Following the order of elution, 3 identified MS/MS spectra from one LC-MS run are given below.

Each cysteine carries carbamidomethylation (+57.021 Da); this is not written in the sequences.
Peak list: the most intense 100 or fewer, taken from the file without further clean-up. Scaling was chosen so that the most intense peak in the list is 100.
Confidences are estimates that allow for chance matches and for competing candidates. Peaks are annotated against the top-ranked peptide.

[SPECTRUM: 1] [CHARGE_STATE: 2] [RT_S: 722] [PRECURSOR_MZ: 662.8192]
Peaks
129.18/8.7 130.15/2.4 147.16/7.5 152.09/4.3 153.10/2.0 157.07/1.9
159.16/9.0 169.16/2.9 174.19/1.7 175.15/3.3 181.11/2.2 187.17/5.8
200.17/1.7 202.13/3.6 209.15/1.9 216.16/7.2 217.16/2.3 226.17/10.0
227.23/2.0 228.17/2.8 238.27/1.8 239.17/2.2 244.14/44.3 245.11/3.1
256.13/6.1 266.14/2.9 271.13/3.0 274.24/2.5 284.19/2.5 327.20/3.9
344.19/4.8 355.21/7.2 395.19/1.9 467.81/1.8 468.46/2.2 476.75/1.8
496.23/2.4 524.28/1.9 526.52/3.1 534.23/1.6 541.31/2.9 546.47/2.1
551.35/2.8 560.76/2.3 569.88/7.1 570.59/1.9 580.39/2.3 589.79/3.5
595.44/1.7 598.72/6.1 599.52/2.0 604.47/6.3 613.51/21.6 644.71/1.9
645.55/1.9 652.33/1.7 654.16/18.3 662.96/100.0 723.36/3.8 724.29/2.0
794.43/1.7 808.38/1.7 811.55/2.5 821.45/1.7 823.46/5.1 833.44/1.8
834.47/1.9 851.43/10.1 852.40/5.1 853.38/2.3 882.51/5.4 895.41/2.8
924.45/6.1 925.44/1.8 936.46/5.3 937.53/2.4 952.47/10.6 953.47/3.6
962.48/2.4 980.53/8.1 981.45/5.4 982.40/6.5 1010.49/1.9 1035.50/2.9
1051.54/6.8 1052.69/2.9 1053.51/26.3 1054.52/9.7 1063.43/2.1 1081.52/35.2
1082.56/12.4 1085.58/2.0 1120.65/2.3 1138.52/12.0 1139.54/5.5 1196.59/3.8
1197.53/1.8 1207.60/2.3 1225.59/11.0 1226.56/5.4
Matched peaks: y1 = 147.16, y2 = 244.14, y4 = 524.28, y5 = 652.33, y6 = 723.36, y7 = 794.43, y8 = 851.43, y9 = 980.53, y10 = 1051.54, y11 = 1138.52, y11^2+ = 569.88, y12 = 1225.59, y12^2+ = 613.51, b2 = 187.17, b3 = 274.24, b10 = 952.47, b11 = 1081.52, y1-18 = 129.18, y2-18 = 226.17, y3-18 = 355.21, y8-18 = 833.44, y8-17 = 834.47, y9-18 = 962.48, y11-18 = 1120.65, y12-18 = 1207.60, y12-18^2+ = 604.47, b2-18 = 169.16, b3-18 = 256.13, b4-18 = 327.20, b11-18 = 1063.43, a2 = 159.16, a10 = 924.45, a11 = 1053.51, precursor-18^2+ = 654.16, y6 M+1 = 724.29, y8 M+1 = 852.40, b10 M+1 = 953.47, y9 M+1 = 981.45, y10 M+1 = 1052.69, b11 M+1 = 1082.56, y11 M+1 = 1139.54, y12 M+1 = 1226.56
Best hit: VSSAEGAAKEEPK + a sodium ion in place of a proton (+21.982 Da) (site open) (prob. 0.90)
Protein match: Non-histone chromosomal protein HMG-14 (HMGN1, P05114)
Organism: Homo sapiens

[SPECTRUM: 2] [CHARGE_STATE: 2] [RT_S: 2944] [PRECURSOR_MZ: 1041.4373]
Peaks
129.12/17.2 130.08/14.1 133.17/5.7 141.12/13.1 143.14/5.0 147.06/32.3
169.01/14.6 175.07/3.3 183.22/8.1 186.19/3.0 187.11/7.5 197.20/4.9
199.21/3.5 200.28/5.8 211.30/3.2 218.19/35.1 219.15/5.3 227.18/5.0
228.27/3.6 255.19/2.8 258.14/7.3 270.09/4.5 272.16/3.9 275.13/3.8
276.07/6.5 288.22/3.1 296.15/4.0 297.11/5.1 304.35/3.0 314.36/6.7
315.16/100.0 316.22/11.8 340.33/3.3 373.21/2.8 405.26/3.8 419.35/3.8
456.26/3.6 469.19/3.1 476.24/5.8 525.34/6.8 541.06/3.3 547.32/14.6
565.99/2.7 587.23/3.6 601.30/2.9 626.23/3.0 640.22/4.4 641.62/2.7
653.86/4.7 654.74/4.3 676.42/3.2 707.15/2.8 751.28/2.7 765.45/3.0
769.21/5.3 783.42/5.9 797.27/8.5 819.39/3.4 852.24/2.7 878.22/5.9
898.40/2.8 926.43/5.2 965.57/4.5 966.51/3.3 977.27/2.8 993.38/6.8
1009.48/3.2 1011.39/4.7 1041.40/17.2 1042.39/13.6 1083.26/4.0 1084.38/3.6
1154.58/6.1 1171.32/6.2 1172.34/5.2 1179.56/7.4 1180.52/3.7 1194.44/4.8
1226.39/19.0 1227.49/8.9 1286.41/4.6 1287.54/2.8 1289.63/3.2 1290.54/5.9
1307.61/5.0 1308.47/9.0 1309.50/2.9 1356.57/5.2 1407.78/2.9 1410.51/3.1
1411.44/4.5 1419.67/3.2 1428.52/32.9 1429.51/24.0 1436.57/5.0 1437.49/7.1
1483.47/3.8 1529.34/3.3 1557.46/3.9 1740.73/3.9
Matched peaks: y1 = 147.06, y2 = 218.19, y3 = 315.16, y5 = 525.34, y9 = 993.38, y10 = 1179.56, y11 = 1307.61, y12 = 1436.57, b2 = 143.14, b3 = 258.14, b5 = 547.32, b10 = 1226.39, b12 = 1428.52, b13 = 1557.46, y1-18 = 129.12, y3-18 = 297.11, y11-18 = 1289.63, y11-17 = 1290.54, y12-17 = 1419.67, b12-18 = 1410.51, b12-17 = 1411.44, y10 M+1 = 1180.52, b10 M+1 = 1227.49, b12 M+1 = 1429.51
Best hit: AADCEVEQWDSDEPIPAK with a sodium ion in place of a proton (+21.982 Da); the site is not settled (prob. 0.90)
Protein match: Glyoxylate reductase/hydroxypyruvate reductase (GRHPR, Q9UBQ7)
Organism: Homo sapiens

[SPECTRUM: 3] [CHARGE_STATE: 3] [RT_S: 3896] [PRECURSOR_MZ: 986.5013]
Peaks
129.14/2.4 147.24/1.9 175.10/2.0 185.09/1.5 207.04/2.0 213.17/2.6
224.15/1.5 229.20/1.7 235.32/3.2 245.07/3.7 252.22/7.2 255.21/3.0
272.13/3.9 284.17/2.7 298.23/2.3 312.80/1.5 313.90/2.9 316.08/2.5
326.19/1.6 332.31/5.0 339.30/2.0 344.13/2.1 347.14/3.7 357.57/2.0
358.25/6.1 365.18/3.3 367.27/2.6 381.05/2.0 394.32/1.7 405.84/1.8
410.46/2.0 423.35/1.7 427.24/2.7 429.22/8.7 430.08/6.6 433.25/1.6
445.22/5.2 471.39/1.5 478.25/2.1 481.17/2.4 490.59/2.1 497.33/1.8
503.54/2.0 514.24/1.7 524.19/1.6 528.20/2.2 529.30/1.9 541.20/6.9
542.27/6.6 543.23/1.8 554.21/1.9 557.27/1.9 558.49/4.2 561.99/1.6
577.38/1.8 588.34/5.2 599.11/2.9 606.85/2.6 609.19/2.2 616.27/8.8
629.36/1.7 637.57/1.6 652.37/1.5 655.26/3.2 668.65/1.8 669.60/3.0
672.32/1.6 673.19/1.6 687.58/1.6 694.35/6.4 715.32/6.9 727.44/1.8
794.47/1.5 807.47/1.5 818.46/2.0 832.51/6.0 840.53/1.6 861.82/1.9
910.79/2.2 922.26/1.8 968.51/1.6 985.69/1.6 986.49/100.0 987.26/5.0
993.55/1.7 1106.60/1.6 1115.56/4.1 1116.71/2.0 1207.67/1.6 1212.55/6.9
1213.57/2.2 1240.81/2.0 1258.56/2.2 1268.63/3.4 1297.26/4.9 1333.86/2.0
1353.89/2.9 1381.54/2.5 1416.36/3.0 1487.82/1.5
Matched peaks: y1 = 175.10, y3 = 347.14, y5 = 541.20, y6 = 669.60, y7 = 832.51, y10 = 1115.56, y10^2+ = 558.49, y11 = 1212.55, y11^2+ = 606.85, y13 = 1487.82, y22^2+ = 1240.81, y23^2+ = 1297.26, y24^2+ = 1353.89, b2 = 252.22, b3 = 365.18, b4 = 478.25, b11 = 1258.56, b16^2+ = 922.26, y5-17 = 524.19, y6-17 = 652.37, a2 = 224.15, y10 M+1 = 1116.71, y11 M+1 = 1213.57
Best hit: HNLITEMVALNPDFKPPADYKPPATR plus a sodium ion in place of a proton (+21.982 Da), site not determined (prob. 0.90)
Protein match: Splicing factor 1 (SF1, Q15637)
Organism: Homo sapiens

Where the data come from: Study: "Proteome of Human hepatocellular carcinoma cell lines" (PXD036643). The biological material was derived from Homo sapiens. Experimental condition: run type: fraction series; strain: HCCLM3; material: cultured cells; health: hepatocellular carcinoma; medium: DMEM with 10% fetal bovine serum; extract: whole-cell lysate tryptic peptides, high-pH reversed-phase fractionated; fraction: 1. Digestion protease: trypsin. How were the spectra acquired? On Q Exactive HF, using HCD. Fragment tolerance: 0.5 m/z.